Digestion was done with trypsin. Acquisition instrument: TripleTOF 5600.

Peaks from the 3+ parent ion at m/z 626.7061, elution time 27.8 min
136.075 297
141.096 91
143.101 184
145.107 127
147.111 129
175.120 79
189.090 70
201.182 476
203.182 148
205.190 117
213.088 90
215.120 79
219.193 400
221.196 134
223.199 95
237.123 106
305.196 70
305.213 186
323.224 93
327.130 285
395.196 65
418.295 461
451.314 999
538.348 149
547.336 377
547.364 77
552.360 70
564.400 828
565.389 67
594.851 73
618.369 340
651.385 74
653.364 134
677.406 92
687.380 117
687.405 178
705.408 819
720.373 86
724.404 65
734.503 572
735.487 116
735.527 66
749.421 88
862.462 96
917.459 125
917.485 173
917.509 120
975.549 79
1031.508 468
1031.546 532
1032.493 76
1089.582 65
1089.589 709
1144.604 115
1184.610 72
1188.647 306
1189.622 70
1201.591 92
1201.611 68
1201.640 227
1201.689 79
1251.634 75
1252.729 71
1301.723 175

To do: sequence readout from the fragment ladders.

The neutral mass is 1877.096 Da for the 3+ precursor at m/z 626.7061.

y-ion ladder, read starting at the C-terminus, from H2O plus a proton (19.018):
y1 451.314: +432.296 = K(+304.21)
y2 564.400: +113.086 = L/I
y4 734.503: +170.103 = perhaps A + V, or G + L/I (order unknown)
MH+ - last y ion: 1143.60 = a gap, left open

b ions: N-terminus first, starting mass one proton (1.007):
b1 418.295: +417.288 = L/I with the terminal +304.21
b2 547.336: +129.041 = E
b3 618.369: +71.033 = A
b4 705.408: +87.039 = S
b6 917.485: +212.077 = perhaps D + P (order unknown)
b7 1031.546: +114.061 = N
b9 1201.640: +170.094 = perhaps A + V, or G + L/I (order unknown)
The gap from the last b ion to the whole peptide (MH+, less water) is 658.45, which corresponds to a gap, left open

b 1031.546 plus y 734.503 differs from the neutral mass plus two protons by 113.06 = L/I
b 1201.640 plus y 734.503 differs from the neutral mass plus two protons by 57.03 = G
b 1201.640 plus y 564.400 differs from the neutral mass plus two protons by 113.07 = L/I

Together the steps give [iTRAQ8plex]-LEAS<gap 212.077>NLGLLK[iTRAQ8plex], with each open stretch written as its mass. L stands for leucine or isoleucine, which have the same mass.

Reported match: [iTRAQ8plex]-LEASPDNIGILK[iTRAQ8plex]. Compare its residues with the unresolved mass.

Gap 212.077 -> PD (212.080)
Calculated mass 1877.108 Da; observed 1877.096 Da.

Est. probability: 99%
Peaks accounted for:
m/z 451.314: y1
m/z 564.400: y2
m/z 705.408: b4
m/z 734.503: y4
m/z 1031.546: b7
m/z 418.295: b1
m/z 547.336: b2
m/z 618.369: b3
m/z 327.130: int PDN
m/z 1201.640: b9
m/z 305.213: intact tag
m/z 687.405: b4-H2O
m/z 917.485: b6
m/z 1144.604: b8
m/z 677.406: a4
m/z 547.364: y2-NH3
m/z 1184.610: b9-NH3